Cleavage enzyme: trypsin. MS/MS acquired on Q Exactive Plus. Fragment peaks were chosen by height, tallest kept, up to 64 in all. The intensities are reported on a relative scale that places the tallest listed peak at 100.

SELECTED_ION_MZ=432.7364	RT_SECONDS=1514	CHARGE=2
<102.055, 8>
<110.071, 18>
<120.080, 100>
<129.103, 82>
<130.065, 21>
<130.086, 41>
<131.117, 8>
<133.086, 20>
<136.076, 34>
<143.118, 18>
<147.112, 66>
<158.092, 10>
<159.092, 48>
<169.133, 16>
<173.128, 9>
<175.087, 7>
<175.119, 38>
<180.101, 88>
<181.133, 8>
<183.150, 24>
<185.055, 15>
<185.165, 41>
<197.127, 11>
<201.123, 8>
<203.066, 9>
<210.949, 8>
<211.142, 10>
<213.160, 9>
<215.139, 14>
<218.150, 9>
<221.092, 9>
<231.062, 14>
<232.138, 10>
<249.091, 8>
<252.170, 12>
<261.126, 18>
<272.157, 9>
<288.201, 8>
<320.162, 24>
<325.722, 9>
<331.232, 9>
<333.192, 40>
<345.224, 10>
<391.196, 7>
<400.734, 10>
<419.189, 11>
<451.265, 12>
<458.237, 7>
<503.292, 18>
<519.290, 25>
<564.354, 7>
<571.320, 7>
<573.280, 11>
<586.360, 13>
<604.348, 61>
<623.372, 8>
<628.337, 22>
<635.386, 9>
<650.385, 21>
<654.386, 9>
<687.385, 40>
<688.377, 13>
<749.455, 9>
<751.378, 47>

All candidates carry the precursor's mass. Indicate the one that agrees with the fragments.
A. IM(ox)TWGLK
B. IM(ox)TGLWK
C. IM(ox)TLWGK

(B)
The b and y ions that match come to 5 for A, 7 for B and 5 for C.

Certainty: 99%
Fragment ions: 147.112 -> y1 +K; 333.192 -> y2 +W; 503.292 -> y4 +GL; 604.348 -> y5 +T; 751.378 -> y6 +M(ox); 261.126 -> b2 +IM(ox); 419.189 -> b4 +TG; 129.103 -> y1-18; 130.086 -> y1-17; 687.385 -> y6-64; 197.127 -> b2-64; 400.734 -> precursor-64^2; 458.237 -> internal-TGLW; 159.092 -> imm W